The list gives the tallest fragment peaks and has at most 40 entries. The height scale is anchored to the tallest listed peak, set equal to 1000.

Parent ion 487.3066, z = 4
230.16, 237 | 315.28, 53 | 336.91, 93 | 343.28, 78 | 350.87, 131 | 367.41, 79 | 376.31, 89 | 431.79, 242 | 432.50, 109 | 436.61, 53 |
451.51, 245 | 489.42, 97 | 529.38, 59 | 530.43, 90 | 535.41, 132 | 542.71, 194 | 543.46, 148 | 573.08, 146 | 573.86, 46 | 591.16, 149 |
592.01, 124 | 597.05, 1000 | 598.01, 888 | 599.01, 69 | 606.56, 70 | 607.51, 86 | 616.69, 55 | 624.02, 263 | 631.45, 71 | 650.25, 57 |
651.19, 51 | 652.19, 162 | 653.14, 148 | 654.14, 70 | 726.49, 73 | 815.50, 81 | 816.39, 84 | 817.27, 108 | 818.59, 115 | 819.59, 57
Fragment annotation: y1 at 376.31; y2^2 at 367.41; y3^2 at 431.79; y4^2 at 489.42; y7^2 at 624.02; y8^3 at 535.41; b1 at 343.28; b2^2 at 350.87; b6^2 at 542.71; b7^2 at 607.51; a1 at 315.28
Candidate: (tmt)-IK(tmt)PGDDEK(tmt)K(tmt) (99%)
Modified residues: a TMT 6/10/11-plex tag on the N-terminus, a TMT 6/10/11-plex tag on K2, a TMT 6/10/11-plex tag on K8 and a TMT 6/10/11-plex tag on K9
Molecular formula: C76[13C]16H156N16[15N]4O24
Calculated mass: 1945.2020 Da
Precursor mass error: -2.4 ppm
Bond coverage: 6 of 8
Order taken from the database: P3-D5

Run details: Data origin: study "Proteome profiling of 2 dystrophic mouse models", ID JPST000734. The sample under study is from Mus musculus. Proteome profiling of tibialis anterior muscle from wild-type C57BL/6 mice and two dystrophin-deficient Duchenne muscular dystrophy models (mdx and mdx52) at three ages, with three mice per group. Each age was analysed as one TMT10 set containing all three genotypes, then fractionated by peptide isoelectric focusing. Sample details: strain: C57BL/6 background; material: tibialis anterior muscle; health: mixed: healthy and Duchenne muscular dystrophy models; time: 16 weeks of age; multiplexed genotypes: wild type, mdx, mdx52 (3 mice each). The proteins were cleaved with trypsin. Spectra from Q Exactive, fragmentation method CID. Expect fragment mass errors of up to 0.5 m/z.